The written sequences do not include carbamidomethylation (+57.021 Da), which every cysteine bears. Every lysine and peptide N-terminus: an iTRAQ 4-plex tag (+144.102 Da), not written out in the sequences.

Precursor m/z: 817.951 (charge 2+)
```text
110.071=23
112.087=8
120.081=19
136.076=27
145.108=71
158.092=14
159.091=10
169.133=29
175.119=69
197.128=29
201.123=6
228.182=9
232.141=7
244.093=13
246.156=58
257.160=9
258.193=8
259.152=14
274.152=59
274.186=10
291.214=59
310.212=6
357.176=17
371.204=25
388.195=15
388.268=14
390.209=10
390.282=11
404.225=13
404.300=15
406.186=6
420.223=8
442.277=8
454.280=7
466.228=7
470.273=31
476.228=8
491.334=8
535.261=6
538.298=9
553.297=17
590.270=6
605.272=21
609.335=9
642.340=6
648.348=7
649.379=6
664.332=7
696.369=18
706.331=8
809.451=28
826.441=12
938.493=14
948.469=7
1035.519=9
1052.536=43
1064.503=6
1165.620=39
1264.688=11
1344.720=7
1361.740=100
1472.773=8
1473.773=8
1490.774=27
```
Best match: EPVLNEISATYVR, high
Explained intensity: 68% | Backbone bonds with an ion: 11 of 12 | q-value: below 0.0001 | Organism: Mus musculus | Precursor neutral mass: 1633.887 Da
Matched peaks: R-NH3 immonium (112.087), Y immonium (136.076), whole tag (145.108), y1-NH3 (158.092), internal PV-CO (169.133), y1 (175.119), internal PV (197.128), internal IS (201.123), internal NE (244.093), a1 (246.156), y2-NH3 (257.160), b1 (274.152), y2 (274.186), internal PVL (310.212), internal LNE (357.176), b2 (371.204), y3-NH3 (420.223), a3 (442.277), b3 (470.273), y4 (538.298), internal PVLNE (553.297), y5 (609.335), y6 (696.369), y7 (809.451), b6 (826.441), y8 (938.493), y9-NH3 (1035.519), y9 (1052.536), y10 (1165.620), y11 (1264.688), y12-NH3 (1344.720), y12 (1361.740)

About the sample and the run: Organism of origin: Mus musculus. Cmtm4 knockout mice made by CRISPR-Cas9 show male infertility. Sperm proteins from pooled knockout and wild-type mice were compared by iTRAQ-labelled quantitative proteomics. Sample conditions: material: sperm; itraq mix: Cmtm4 knockout and wild type. The enzyme used for digestion was trypsin. Mass spectrometer used: Q Exactive.